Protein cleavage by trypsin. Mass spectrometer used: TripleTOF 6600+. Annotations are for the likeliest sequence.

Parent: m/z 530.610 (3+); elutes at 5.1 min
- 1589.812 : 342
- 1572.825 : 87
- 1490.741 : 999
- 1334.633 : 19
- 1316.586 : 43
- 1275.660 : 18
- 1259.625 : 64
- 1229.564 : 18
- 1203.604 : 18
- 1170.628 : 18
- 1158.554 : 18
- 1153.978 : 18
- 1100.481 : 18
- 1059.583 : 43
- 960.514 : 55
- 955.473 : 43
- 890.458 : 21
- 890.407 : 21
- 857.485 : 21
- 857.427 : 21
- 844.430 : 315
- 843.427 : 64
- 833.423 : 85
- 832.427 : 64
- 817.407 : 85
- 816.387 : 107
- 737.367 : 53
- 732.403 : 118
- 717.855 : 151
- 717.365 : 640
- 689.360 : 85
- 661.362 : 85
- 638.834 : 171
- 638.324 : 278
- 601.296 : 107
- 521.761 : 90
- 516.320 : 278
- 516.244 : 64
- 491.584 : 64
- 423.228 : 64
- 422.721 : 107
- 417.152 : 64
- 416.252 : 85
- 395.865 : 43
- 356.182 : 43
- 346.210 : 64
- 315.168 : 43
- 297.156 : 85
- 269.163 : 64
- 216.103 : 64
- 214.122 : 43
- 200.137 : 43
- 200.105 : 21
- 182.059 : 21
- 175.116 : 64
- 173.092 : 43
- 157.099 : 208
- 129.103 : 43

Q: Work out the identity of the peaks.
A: {"175.116": "y(1)", "732.403": "y(6)", "960.514": "y(8)", "1059.583": "y(9)", "1275.660": "y(11)", "638.324": "y(11)^2+", "717.365": "y(13)^2+", "1490.741": "y(14)", "157.099": "b(2)", "214.122": "b(3)", "315.168": "b(4)", "1170.628": "y(10)-H2O", "737.367": "y(14)-NH3^2+", "297.156": "b(4)-H2O", "129.103": "a(2)", "1589.812": "precursor"}

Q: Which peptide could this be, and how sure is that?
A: VGGTSEVEVGEKKDR (0.99)

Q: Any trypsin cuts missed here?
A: 2 (after K12 and K13).